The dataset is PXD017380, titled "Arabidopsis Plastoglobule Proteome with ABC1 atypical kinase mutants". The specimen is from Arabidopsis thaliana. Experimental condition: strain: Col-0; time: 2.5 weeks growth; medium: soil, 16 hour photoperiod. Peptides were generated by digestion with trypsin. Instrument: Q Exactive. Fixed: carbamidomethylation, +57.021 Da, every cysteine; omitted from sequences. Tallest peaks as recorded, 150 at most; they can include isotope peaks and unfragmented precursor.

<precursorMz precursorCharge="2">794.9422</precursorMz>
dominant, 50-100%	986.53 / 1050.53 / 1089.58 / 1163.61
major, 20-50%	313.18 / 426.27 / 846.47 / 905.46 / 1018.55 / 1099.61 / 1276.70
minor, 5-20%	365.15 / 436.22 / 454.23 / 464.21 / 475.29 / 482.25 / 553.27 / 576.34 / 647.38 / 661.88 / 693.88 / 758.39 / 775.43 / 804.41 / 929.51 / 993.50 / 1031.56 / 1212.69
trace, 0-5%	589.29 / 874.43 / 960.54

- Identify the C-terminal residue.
  Lysine, K.

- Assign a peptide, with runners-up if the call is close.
  ALQLLGM[+15.9949]AQATGLSAK
Certainty: confident

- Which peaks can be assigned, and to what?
  1050.53 y11
986.53 y11-CH4SO
1163.61 y12
313.18 b3
1276.70 y13
1099.61 y12-CH4SO
426.27 b4
846.47 y9
1212.69 y13-CH4SO
576.34 y6
647.38 y7
993.50 y10
475.29 y5
775.43 y8
929.51 y10-CH4SO
693.88 y14-H2O^2+

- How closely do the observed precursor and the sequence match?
  Calculation gives m/z 794.9400, hence an error of +2.8 ppm.

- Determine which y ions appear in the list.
  y5, y6, y7, y8, y9, y10, y11, y12 and y13.

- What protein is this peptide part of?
  Pentatricopeptide repeat-containing protein At5g42310, chloroplastic (CRP1, Q8L844), residues 288 to 303 (not unique: other genes encoding it, 3).

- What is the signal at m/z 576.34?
  Peak at m/z 576.34, assigned y6: the last 6 residues (TGLSAK), charge 1+.